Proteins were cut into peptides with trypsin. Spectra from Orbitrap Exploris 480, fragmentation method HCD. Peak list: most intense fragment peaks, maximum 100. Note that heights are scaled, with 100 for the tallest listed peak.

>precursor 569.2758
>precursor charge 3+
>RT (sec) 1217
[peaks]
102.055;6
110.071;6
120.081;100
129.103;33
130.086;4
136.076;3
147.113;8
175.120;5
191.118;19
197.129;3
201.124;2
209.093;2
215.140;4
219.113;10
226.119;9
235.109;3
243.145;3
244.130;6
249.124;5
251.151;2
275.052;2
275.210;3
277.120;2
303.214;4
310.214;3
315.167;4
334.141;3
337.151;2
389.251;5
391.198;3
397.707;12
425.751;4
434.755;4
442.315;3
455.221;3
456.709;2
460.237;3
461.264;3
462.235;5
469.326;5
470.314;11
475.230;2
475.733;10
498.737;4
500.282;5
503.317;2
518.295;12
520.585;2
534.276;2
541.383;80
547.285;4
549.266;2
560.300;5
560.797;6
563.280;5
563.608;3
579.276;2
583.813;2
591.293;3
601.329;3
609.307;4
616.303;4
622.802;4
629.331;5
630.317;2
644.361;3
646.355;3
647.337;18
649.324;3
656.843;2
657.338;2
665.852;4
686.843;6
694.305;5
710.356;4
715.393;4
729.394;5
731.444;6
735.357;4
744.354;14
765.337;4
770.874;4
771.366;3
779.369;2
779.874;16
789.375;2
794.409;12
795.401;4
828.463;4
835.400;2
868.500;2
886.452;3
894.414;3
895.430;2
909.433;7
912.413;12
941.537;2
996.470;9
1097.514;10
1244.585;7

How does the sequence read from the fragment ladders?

For the precursor at m/z 569.2758 in charge state 3+, the neutral mass is 1704.806 Da.

y ions read from the C-terminal end; the starting point is water plus a proton (19.018):
y1 147.113: +128.095 = K
y2 275.210: +128.097 = K
y3 389.251: +114.041 = N
y4 518.295: +129.044 = E
y5 647.337: +129.042 = E
y6 794.409: +147.072 = F
y7 909.433: +115.024 = D
y8 996.470: +87.037 = S
y9 1097.514: +101.044 = T
y10 1244.585: +147.071 = F
From the final y ion to the full peptide (MH+): 461.23 = residues left unassigned

Take a proton (1.007) as the start and read the b series from the N-terminus:
b2 219.113: +218.106 = a gap (could be A + F, in either order)
b3 334.141: +115.028 = D
b4 462.235: +128.094 = K
b5 609.307: +147.072 = F
b6 710.356: +101.049 = T
b8 912.413: +202.057 = a gap (could be D + S, in either order)

The steps fix <218.106>DKFTSDFEENKK, where a mass stands for residues that they leave open.

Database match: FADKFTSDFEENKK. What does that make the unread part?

218.106 Da is FA, whose residues add up to 218.106.
Its calculated mass is 1704.800 Da, and the precursor gives 1704.806.

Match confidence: 99%
Fragment assignments:
ion	m/z
immonium E	102.06
immonium F	120.08
y1-H2O+	129.10
y1-NH3+	130.09
y1+	147.11
a2+	191.12
b2+	219.11
NK internal	243.15
DK internal	244.13
FT internal	249.12
y2+	275.21
FE internal	277.12
y5-H2O++	315.17
b3+	334.14
y3+	389.25
DKF internal	391.20
y6++	397.71
y7++	455.22
b8++	456.71
b4+	462.24
y8++	498.74
y4-H2O+	500.28
y4+	518.30
y9++	549.27
b5-H2O+	591.29
b5+	609.31
y10++	622.80
y5-H2O+	629.33
y5-NH3+	630.32
y5+	647.34
y11++	686.84
b6+	710.36
y12-H2O++	735.36
y12++	744.35
y13-H2O++	770.87
y13-NH3++	771.37
b7-H2O+	779.37
y13++	779.87
y6+	794.41
y7+	909.43
b8+	912.41
y8+	996.47
y9+	1097.51
y10+	1244.59